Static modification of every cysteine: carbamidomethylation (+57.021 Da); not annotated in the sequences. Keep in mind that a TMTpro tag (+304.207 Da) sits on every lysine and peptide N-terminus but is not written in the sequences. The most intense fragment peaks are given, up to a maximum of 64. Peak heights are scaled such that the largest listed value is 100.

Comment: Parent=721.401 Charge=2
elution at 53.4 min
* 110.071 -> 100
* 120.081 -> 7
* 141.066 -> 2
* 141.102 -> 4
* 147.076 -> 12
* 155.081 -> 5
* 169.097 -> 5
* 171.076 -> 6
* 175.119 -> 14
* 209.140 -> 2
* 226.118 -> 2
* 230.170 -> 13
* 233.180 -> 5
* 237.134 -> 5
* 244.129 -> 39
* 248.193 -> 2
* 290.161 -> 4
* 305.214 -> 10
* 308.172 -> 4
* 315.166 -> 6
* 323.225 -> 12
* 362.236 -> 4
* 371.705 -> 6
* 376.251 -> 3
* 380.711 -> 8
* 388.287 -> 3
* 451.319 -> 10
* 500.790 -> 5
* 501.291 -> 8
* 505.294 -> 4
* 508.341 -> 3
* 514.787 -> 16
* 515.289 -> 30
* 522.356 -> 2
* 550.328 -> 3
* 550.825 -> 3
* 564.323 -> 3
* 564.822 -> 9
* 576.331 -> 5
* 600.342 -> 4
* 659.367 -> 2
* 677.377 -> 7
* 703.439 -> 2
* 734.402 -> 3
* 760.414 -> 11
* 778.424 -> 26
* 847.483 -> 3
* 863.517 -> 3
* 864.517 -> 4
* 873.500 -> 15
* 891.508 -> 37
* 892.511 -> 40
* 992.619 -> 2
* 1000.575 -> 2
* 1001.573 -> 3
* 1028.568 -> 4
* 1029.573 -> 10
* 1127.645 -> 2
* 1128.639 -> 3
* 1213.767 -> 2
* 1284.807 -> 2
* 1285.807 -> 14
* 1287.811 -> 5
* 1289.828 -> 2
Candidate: AEATTLHVAPQ (secure, 99%)
Mods: only the fixed ones; Elemental formula: C57[13C]7H105N15[15N]2O20; Calculated monoisotopic mass: 1440.7897 Da; Explained intensity: 64%; Bonds covered: 10 of 10; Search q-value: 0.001; From protein: Complement component C8 gamma chain (C8G, P07360); Residues: 70-80; Protein's organism: Homo sapiens; Neutral mass: 1440.787 Da; Peptide ends: one end was not made by the enzyme; Order taken from the database: none
Peak assignments:
ion	m/z
immonium H	110.071
AP-CO internal	141.102
y1	147.076
AP internal	169.097
HV-CO internal	209.140
y2-H2O	226.118
HV internal	237.134
y2	244.129
cleaved tag	305.214
HVA internal	308.172
y3	315.166
b1	376.251
b2	505.294
b7++	514.787
b8++	564.323
b3	576.331
b4-H2O	659.367
b4	677.377
b5-H2O	760.414
b5	778.424
a6	863.517
a6 M+1	864.517
b6-H2O	873.500
b6	891.508
b6 M+1	892.511
a7	1000.575
b7	1028.568
b8	1127.645
b8 M+1	1128.639

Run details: The sample under study is from Homo sapiens. Proteolysis: trypsin. Instrument and fragmentation method: Orbitrap Exploris 480, HCD.